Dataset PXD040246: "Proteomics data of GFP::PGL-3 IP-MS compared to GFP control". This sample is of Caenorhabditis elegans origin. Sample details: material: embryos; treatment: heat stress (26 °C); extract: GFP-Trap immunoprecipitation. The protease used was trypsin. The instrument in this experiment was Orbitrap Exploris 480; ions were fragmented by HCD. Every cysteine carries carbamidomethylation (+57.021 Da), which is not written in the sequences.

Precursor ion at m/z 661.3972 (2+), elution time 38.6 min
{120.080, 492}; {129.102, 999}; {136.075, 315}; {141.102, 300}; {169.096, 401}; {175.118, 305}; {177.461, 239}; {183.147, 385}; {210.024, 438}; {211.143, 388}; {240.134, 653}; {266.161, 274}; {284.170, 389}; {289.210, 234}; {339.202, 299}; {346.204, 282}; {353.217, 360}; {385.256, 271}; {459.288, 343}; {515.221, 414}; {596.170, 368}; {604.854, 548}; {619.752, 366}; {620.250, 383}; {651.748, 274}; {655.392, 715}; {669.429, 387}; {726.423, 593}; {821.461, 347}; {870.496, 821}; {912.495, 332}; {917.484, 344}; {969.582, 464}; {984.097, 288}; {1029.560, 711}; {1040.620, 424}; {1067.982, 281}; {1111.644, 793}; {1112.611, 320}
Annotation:
129.10  y1-H2O
183.15  a2
211.14  b2
240.13  internal-PAA
339.20  internal-PAAV
346.20  y3
353.22  b4
459.29  y4
604.85  y12(2+)
669.43  y6
870.50  y8
969.58  y9
1040.62  y10
1111.64  y11
Putative IDs:
- LPAAVSNPIIAQK [confident, 99%]
Modifications: none
Monoisotopic mass: 1320.7765 Da
From protein: ARC105/Med15 mediator subunit C-terminal domain-containing protein (CELE_Y75B8A.8, Q9XW73)
Position in protein: 699-711
Stretches of unproven order: S6-N7, P8-I9, A11-K13